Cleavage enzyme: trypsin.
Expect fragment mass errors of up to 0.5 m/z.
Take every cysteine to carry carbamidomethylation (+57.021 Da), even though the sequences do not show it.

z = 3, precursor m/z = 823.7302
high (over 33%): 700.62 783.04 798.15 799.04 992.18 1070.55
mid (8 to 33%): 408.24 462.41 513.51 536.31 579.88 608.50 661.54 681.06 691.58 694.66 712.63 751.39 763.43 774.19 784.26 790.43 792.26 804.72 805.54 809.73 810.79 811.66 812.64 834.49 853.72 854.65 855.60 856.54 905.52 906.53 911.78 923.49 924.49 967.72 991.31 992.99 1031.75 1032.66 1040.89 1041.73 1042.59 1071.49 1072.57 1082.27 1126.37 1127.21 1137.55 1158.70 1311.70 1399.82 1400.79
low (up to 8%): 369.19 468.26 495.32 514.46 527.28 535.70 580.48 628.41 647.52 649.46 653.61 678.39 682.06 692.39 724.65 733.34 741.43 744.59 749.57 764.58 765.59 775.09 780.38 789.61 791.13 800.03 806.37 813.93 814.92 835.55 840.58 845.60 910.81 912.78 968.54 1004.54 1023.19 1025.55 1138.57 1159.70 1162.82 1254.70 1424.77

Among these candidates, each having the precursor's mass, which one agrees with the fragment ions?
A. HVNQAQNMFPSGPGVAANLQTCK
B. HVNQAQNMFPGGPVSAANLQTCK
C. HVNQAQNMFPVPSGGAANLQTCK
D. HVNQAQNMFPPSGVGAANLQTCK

Choice A, HVNQAQNMFPSGPGVAANLQTCK.

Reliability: 99%
Peak assignments: {"408.24": "y3", "462.41": "b8^2", "536.31": "y4", "579.88": "y11^2", "608.50": "y12^2", "649.46": "y5", "678.39": "b6", "691.58": "y14-H2O^2", "700.62": "y14^2", "733.34": "b14^2", "763.43": "y6", "764.58": "y6+i", "774.19": "y15^2 or b15-H2O^2", "783.04": "b15^2", "834.49": "y7", "835.55": "y7+i", "905.52": "y8", "906.53": "y8+i", "923.49": "b8", "924.49": "b8+i", "967.72": "b19^2", "1004.54": "y9", "1031.75": "b20^2", "1070.55": "b9", "1071.49": "b9+i", "1082.27": "b21^2", "1158.70": "y11", "1159.70": "y11+i", "1254.70": "b11", "1311.70": "b12", "1399.82": "y14", "1400.79": "y14+i"}